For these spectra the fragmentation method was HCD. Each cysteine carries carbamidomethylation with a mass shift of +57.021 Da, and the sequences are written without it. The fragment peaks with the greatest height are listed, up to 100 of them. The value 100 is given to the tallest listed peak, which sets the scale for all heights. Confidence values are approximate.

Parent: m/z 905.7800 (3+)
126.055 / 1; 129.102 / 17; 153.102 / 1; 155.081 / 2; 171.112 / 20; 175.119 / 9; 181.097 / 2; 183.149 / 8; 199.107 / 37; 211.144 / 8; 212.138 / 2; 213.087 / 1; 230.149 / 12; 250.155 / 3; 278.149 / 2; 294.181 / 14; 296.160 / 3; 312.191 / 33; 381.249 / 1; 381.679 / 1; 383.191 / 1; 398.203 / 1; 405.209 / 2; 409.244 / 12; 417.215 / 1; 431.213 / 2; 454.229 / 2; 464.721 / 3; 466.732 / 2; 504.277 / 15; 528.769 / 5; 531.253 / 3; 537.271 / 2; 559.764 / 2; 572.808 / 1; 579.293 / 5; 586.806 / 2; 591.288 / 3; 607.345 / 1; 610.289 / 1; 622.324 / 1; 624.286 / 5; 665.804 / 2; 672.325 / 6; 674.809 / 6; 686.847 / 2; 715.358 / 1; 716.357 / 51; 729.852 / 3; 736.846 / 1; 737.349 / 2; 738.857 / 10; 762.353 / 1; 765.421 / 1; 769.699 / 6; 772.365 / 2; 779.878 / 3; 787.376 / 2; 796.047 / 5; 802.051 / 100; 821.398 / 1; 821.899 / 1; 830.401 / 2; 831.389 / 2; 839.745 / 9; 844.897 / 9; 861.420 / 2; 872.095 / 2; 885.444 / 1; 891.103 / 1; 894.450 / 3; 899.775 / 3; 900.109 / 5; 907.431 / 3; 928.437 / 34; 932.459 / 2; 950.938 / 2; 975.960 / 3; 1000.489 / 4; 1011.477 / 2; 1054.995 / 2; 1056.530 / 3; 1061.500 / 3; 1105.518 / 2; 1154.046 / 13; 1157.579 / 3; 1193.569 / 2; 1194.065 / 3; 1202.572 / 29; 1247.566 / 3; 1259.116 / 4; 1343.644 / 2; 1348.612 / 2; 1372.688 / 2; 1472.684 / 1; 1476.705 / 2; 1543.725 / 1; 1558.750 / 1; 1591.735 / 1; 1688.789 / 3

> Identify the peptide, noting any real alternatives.
TPLPPTSAHGNVAEGETKPDPDVTER
Posterior probability: 0.98

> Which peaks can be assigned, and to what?
175.119 (y1); 405.209 (y3); 504.277 (y4); 716.357 (y6); 831.389 (y7); 928.437 (y8); 464.721 (y8^2); 1056.530 (y9); 528.769 (y9^2); 1157.579 (y10); 579.293 (y10^2); 1343.644 (y12); 672.325 (y12^2); 1472.684 (y13); 736.846 (y13^2); 1543.725 (y14); 772.365 (y14^2); 821.899 (y15^2); 907.431 (y17^2); 975.960 (y18^2); 1011.477 (y19^2); 1054.995 (y20^2); 1105.518 (y21^2); 1154.046 (y22^2); 1202.572 (y23^2); 802.051 (y23^3); 1259.116 (y24^2); 839.745 (y24^3); 872.095 (y25^3); 199.107 (b2); 312.191 (b3); 409.244 (b4); 607.345 (b6); 765.421 (b8); 537.271 (b11^2); 586.806 (b12^2); 622.324 (b13^2); 1372.688 (b14); 686.847 (b14^2); 715.358 (b15^2); 1558.750 (b16); 779.878 (b16^2); 830.401 (b17^2); 894.450 (b18^2); 1000.489 (b20^2); 1193.569 (y23-18^2); 1194.065 (y23-17^2); 181.097 (b2-18); 294.181 (b3-18); 821.398 (b17-18^2); 885.444 (b18-18^2); 171.112 (a2); 381.249 (a4); 899.775 (precursor-18^3); 900.109 (precursor-17^3); 183.149 (int. PL-28); 211.144 (int. PL); 212.138 (int. TK-18); 213.087 (int. PD); 230.149 (int. TK); 278.149 (int. PPT-18); 296.160 (int. PPT); 383.191 (int. PPTS); 454.229 (int. PPTSA); 591.288 (int. PPTSAH)